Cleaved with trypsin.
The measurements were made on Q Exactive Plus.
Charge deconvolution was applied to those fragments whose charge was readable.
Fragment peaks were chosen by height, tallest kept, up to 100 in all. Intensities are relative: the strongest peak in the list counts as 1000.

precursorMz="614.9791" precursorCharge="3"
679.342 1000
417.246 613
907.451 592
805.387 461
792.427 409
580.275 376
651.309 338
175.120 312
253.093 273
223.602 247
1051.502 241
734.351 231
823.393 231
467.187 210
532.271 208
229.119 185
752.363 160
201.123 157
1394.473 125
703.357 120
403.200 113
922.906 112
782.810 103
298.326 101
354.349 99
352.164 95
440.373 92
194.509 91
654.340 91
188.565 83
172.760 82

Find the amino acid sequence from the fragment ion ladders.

The precursor m/z of 614.9791 at charge 3+ translates to a neutral mass of 1841.915 Da.

With water plus a proton (19.018) as the starting point, the y ladder from the C-terminus reads:
y1 175.120: +156.102 = R
y3 417.246: +242.126 = a mass that would fit E + L/I, or K + N
y4 532.271: +115.025 = D
y5 679.342: +147.071 = F
y6 792.427: +113.085 = L/I
y7 907.451: +115.024 = D
Delta mass, final y ion to intact peptide (MH+): 935.47 = residues not identified by this step

b ladder, read from the N-terminal end, beginning with a proton (1.007):
b2 253.093: +252.086 = a mass that would fit D + H
b3 352.164: +99.071 = V
b4 467.187: +115.023 = D
b5 580.275: +113.088 = L/I
b6 651.309: +71.034 = A
b7 752.363: +101.054 = T
b8 823.393: +71.030 = A
b10 1051.502: +228.109 = a mass that would fit D + L/I, or E + V, or M + P

From b 823.393, y 907.451 and the neutral mass: 113.09 = L/I

Partial sequence: {252.086}VDLATALDLFD{242.126}R. Leu and Ile weigh the same, so both are written L.

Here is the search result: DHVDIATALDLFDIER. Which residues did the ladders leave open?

Gap 252.086 -> DH (252.086)
Gap 242.126 -> IE (242.127)
The whole peptide comes to 1841.916 Da, against 1841.915 measured.

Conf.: 0.99
Labelled peaks: y5 at 679.342 | y3 at 417.246 | y7 at 907.451 | b8-H2O at 805.387 | y6 at 792.427 | b5 at 580.275 | b6 at 651.309 | y1 at 175.120 | b2 at 253.093 | b10 at 1051.502 | b7-H2O at 734.351 | b8 at 823.393 | b4 at 467.187 | y4 at 532.271 | int DI at 229.119 | b7 at 752.363 | int DI-CO at 201.123 | b8-H2O++ at 403.200 | b3 at 352.164